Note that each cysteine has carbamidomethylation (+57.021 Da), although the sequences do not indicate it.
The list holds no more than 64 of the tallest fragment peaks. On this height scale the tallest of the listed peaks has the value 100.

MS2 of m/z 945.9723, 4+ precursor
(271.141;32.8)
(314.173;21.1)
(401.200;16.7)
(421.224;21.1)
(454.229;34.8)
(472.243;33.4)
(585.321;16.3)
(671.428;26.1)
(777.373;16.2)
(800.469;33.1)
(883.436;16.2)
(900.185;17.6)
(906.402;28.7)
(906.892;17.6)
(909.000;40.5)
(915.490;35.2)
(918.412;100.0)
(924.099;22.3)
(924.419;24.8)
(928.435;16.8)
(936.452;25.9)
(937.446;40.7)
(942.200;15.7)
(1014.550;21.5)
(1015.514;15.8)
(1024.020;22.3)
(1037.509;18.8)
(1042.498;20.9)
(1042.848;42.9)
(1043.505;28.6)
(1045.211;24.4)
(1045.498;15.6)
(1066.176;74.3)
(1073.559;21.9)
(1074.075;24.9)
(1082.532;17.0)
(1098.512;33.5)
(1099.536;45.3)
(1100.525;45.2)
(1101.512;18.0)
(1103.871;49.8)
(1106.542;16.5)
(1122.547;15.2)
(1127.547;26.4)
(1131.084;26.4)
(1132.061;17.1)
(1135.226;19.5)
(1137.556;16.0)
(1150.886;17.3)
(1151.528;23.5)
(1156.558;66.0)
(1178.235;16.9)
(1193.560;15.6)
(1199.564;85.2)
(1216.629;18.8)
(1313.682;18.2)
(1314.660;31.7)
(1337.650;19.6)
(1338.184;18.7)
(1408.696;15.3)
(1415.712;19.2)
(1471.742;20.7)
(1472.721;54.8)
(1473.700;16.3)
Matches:
1. ALESAIANAEHNEGLDVDDLRVSTVM[+15.9949]VDEGPTLKR	probable
Calculated mass: 3779.8636 Da | Error: -0.9 ppm | Share of listed intensity explained: 37% | Bond coverage: 15 of 34 | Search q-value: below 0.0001 | Residues whose order the peaks leave open: A1-E3, N8-H11, N12-L15, L20-M26, G30-T32, L33-R35
Fragment annotation: 314.173 is b3; 401.200 is b4; 454.229 is b5-H2O; 472.243 is b5; 585.321 is b6; 671.428 is y6; 800.469 is y7; 909.000 is y16++; 915.490 is y8; 1014.550 is y9; 1015.514 is y18-NH3++; 1024.020 is y18++; 1037.509 is b29+++; 1042.498 is y28+++; 1066.176 is y29+++; 1073.559 is y19++; 1103.871 is y30+++; 1122.547 is b32+++; 1127.547 is y31+++; 1131.084 is y20++; 1156.558 is y32+++; 1337.650 is y24++

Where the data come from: Digested with trypsin. Fragmentation was carried out by HCD, with Q Exactive HF-X as the instrument.